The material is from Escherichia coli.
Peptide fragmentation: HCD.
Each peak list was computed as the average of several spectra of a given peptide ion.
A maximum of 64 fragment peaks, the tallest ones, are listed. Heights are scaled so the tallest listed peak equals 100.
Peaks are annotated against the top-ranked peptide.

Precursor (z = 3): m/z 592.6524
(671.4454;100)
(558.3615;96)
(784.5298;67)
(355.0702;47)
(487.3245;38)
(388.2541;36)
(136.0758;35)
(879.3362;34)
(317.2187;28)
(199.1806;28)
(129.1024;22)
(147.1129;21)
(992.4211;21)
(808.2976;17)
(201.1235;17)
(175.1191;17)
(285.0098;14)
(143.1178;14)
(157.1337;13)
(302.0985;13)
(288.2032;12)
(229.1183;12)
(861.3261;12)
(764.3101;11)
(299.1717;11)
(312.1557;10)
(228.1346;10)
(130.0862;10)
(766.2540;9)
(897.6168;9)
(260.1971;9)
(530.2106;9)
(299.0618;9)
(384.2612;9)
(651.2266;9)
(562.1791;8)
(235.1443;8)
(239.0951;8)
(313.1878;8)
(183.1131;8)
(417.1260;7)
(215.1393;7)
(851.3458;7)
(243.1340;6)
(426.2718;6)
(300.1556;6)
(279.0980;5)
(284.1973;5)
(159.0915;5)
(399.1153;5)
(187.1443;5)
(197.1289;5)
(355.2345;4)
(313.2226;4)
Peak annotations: y1 = 147.1129; y2 = 260.1971; y3 = 317.2187; y4 = 388.2541; y5 = 487.3245; y6 = 558.3615; y7 = 671.4454; y8 = 784.5298; y9 = 897.6168; b2 = 229.1183; b5 = 530.2106; b7 = 808.2976; b8 = 879.3362; b9 = 992.4211; y1-H2O = 129.1024; y1-NH3 = 130.0862; b8-H2O = 861.3261; a2 = 201.1235; a8 = 851.3458; internal VAG = 228.1346; internal YD = 279.0980; internal LAV = 284.1973; internal AVAG = 299.1717; internal DAI = 300.1556; internal N[Deamidated]GE = 302.0985; internal LAVA = 355.2345; internal DN[Deamidated]GE = 417.1260; imm Y = 136.0758
Call: LDN[Deamidated]GEYDAIILAVAGLK (99%)
Chemical formula: C80H130N18O27 | Calculated monoisotopic mass: 1774.9353 Da